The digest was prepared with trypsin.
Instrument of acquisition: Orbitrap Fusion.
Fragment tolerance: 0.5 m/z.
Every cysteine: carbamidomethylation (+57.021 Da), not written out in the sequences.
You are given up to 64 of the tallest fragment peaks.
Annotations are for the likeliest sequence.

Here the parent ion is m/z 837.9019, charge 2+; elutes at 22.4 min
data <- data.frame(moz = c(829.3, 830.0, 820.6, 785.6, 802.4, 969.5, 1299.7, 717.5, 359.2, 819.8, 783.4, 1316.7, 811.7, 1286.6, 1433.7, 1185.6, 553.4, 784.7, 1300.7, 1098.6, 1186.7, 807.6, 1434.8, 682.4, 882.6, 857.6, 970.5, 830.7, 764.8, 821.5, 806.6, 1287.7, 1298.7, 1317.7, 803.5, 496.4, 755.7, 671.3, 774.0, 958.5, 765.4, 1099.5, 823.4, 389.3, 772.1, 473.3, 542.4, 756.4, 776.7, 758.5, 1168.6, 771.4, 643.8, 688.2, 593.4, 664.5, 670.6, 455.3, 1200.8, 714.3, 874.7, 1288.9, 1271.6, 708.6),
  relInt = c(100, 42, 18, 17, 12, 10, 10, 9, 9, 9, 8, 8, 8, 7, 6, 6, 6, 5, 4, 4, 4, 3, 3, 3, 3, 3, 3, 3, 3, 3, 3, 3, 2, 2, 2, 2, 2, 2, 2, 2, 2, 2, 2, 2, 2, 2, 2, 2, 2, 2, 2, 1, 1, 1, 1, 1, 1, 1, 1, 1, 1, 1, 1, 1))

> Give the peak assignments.
359.2 y3, 496.4 y4, 553.4 y5, 682.4 y6, 783.4 y7, 882.6 y8, 969.5 y9, 1098.6 y10, 1185.6 y11, 1286.6 y12, 1433.7 y13, 717.5 y13^2, 774.0 y14^2, 1316.7 b12, 1298.7 b12-H2O, 1299.7 b12-NH3, 829.3 precursor-H2O^2, 970.5 y9+i, 1099.5 y10+i, 1186.7 y11+i, 1287.7 y12+i, 1300.7 b12-NH3+i, 1317.7 b12+i, 1434.8 y13+i

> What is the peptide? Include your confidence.
QLFTSESVTEGHPDK
Confidence: 0.99

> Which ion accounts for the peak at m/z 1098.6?
Ion: y10. m/z: 1098.6. Corresponds to the last 10 residues (ESVTEGHPDK), charge 1+.